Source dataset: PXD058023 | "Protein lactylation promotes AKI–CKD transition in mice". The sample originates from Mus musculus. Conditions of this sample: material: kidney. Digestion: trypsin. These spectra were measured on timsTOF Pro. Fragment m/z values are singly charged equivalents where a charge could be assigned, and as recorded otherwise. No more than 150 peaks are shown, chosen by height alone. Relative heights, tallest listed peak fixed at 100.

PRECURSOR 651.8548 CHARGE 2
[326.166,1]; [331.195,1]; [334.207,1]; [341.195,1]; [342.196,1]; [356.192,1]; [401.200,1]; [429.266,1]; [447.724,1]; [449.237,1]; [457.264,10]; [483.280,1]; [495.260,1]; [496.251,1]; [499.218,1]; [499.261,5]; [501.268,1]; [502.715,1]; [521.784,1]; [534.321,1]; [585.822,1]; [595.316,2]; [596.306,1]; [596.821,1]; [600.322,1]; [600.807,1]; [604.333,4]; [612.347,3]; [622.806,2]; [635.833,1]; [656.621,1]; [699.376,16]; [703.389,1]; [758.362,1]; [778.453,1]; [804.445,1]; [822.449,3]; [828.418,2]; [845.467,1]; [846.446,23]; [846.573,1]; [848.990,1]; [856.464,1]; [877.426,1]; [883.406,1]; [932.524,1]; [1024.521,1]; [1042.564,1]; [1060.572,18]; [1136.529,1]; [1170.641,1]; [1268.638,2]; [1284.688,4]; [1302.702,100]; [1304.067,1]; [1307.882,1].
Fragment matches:
ion	m/z
y3	341.195
a3	429.266
internal-K[hydroxyisobutyryl]FS	449.237
b3	457.264
y5	499.261
y9-H2O++	521.784
y10++	595.316
b4	604.333
y6	612.347
y7	699.376
b6	804.445
y8	846.446
y9-H2O	1042.564
y9	1060.572
prec	1302.702
Plausible peptides: {"LEK[hydroxyisobutyryl]FSISAHGK": "90%"}
Mods: hydroxyisobutyrylation on K3
Elemental formula: C59H95N15O18
Mass error: -2.2 ppm
Share of listed intensity explained: 81%
Organism: Mus musculus
Precursor neutral mass: 1301.695 Da